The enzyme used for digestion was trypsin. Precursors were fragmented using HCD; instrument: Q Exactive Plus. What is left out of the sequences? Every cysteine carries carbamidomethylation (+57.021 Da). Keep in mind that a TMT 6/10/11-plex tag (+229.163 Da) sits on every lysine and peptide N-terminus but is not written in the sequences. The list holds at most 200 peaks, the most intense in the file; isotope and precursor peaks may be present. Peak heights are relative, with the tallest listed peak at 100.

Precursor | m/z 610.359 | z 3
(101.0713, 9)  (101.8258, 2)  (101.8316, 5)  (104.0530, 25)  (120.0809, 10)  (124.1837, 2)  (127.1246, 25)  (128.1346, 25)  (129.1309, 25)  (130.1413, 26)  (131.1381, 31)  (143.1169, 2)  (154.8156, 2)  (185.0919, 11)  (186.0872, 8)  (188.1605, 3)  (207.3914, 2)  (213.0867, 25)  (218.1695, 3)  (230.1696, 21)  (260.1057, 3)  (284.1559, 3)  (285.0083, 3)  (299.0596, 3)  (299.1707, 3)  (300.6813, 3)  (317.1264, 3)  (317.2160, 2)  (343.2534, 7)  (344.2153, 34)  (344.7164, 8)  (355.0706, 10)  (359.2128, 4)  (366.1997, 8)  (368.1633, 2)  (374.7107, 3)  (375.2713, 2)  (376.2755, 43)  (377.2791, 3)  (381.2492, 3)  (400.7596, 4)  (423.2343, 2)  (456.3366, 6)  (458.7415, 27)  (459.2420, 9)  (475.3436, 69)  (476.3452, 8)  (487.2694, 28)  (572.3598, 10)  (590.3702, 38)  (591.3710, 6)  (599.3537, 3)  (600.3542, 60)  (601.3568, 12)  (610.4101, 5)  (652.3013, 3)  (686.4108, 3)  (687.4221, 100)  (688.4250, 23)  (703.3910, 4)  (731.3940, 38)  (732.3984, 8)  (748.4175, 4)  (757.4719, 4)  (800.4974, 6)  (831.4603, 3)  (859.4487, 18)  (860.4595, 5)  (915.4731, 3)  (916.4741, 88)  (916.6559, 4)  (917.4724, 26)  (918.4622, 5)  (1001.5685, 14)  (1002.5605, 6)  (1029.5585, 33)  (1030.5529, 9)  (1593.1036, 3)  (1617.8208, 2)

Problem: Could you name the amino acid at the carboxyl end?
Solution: Lysine (K).

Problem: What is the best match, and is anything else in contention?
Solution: EQLMQGLLPDVK
P(correct): 99%

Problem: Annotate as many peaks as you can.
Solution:
imm Q: 101.0713
imm M: 104.0530
reporter: 127.1246
reporter: 128.1346
reporter: 129.1309
reporter: 130.1413
reporter: 131.1381
int PD-CO: 185.0919
int QG: 186.0872
int PD: 213.0867
tag ion: 230.1696
int MQ: 260.1057
int QGL: 299.1707
int MQG: 317.1264
y4++: 344.2153
y4++ M+1: 344.7164
b1: 359.2128
y1: 376.2755
y1 M+1: 377.2791
int GLLP: 381.2492
y5++: 400.7596
y2: 475.3436
y2 M+1: 476.3452
b2: 487.2694
a3: 572.3598
y3: 590.3702
y3 M+1: 591.3710
b3: 600.3542
b3 M+1: 601.3568
y4: 687.4221
y4 M+1: 688.4250
b4: 731.3940
b4 M+1: 732.3984
a5: 831.4603
b5: 859.4487
b5 M+1: 860.4595
b6: 916.4741
b6 M+1: 917.4724
a7: 1001.5685
b7: 1029.5585
b7 M+1: 1030.5529

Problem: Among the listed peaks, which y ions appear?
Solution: y1, y2, y3, y4 and y5.

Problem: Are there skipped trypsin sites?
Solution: The peptide contains none.

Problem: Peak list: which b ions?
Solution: b1, b2, b3, b4, b5, b6 and b7.